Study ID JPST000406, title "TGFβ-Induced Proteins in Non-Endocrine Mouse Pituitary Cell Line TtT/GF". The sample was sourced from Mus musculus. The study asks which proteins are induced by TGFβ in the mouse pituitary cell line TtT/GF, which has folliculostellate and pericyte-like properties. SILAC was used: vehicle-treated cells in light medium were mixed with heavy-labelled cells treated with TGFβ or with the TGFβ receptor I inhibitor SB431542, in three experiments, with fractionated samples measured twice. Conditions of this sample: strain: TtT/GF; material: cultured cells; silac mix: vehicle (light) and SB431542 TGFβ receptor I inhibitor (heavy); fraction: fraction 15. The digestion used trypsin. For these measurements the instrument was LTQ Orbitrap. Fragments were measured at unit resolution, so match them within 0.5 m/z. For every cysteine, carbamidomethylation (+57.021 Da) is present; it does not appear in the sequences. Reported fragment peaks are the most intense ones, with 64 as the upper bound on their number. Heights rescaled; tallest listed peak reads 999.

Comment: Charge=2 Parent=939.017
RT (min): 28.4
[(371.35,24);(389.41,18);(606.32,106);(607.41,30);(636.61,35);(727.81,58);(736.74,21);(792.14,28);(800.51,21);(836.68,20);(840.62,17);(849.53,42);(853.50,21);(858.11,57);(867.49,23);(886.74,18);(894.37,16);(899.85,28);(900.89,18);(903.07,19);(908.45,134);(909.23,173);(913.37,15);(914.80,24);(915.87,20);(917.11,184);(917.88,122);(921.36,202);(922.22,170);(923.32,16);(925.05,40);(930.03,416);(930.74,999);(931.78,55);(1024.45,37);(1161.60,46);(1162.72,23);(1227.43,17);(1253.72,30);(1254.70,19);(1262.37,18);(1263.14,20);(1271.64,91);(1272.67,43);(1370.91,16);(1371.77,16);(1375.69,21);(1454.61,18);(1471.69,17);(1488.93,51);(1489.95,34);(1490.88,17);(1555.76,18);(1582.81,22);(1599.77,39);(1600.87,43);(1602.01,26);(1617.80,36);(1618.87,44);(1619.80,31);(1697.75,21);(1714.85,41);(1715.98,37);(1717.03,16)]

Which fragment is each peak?
| m/z | ion |
|---|---|
| 930.03 | prec-H2O^2 |
| 606.32 | y5 |
| 1271.64 | b11 |
| 858.11 | y15^2 |
| 1161.60 | y10 |
| 1618.87 | y14 13C |
| 1600.87 | y14-NH3 |
| 1272.67 | b11 13C |
| 1714.85 | y15 |
| 1715.98 | y15 13C |
| 1617.80 | y14 |
| 607.41 | y5 13C |
| 1253.72 | b11-H2O |
| 1602.01 | y14-NH3 13C |
| 1162.72 | y10 13C |
| 1582.81 | b14-NH3 |
| 1375.69 | y12 |
| 1697.75 | y15-NH3 |
| 853.50 | b7 |

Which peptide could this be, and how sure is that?
R[+6.0201]PELLTHSTTEVTQPR[+6.0201], very strong, 99%

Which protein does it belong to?
General transcription factor II-I (Gtf2i, Q9ESZ8), residues 540 to 555.

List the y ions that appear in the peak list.
y5, y10, y12, y14 and y15.

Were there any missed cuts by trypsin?
None present.

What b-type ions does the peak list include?
b7 and b11.